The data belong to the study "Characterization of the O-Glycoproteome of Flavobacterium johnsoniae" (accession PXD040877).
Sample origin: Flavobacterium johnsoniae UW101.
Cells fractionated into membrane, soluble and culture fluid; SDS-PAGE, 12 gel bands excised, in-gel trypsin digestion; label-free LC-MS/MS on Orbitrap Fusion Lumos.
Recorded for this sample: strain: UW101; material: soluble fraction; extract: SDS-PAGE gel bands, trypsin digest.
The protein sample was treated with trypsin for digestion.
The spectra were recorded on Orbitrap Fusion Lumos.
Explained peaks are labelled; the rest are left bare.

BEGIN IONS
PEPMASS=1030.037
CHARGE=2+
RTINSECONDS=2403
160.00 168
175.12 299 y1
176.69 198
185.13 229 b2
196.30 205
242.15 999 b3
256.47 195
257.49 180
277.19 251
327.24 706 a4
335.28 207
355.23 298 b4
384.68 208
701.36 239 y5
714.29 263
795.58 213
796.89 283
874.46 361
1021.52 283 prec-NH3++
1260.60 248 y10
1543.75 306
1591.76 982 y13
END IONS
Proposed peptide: IAGLIPFSGQC(+57.02)ITHFEIR [90%]
Mods: carbamidomethylation on C11; Molecular formula: C94H147N25O25S; Explained intensity: 59%; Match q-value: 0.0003; Organism: Flavobacterium johnsoniae; Measured neutral mass: 2058.059 Da